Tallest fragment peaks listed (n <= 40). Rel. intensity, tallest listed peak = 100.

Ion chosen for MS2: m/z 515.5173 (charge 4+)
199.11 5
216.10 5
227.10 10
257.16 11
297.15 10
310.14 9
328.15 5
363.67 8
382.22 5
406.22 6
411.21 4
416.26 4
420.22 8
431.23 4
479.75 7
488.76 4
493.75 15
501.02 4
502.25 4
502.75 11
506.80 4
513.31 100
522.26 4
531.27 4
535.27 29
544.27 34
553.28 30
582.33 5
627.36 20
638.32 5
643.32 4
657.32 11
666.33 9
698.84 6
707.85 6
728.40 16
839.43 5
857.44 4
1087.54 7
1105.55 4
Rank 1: EPHRHSIFTPETNPRAGL (prob. 99%)
Molecular formula: C90H139N29O27; Precursor error: +0.3 ppm; Share of listed intensity explained: 80%; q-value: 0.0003; Precursor neutral mass: 2058.040 Da; Order not shown by the fragments: E1-P2, H3-H5, S6-I7, P10-E11, R15-G17
Ion assignments: y(5) at 513.31, b(9)-H2O++ at 544.27, b(9)++ at 553.28, y(6) at 627.36, y(7) at 728.40, b(8)-H2O++ at 493.75, y(5)++ at 257.16, b(8)++ at 502.75, b(5) at 657.32, b(2) at 227.10, b(11)++ at 666.33, internal TPE-H2O at 310.14, b(6)-H2O++ at 363.67, b(7)-H2O++ at 420.22, b(9)-H2O at 1087.54, b(12)-H2O++ at 707.85, a(2) at 199.11, internal PRAG at 382.22, internal TPE at 328.15, internal TN at 216.10, b(7)-H2O at 839.43, y(4) at 416.26, internal HRH at 431.23, b(4)-H2O at 502.25, b(9) at 1105.55, b(7) at 857.44, b(17)+++ at 643.32

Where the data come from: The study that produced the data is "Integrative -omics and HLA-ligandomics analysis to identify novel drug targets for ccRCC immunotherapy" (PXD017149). The sample was prepared from Homo sapiens. Sample conditions: material: tumor tissue; clinical group: clear cell renal cell carcinoma; extract: HLA class II peptides (Tü39 and L243 immunoprecipitation). No protease was used to prepare these peptides. Acquisition: HCD on LTQ Orbitrap.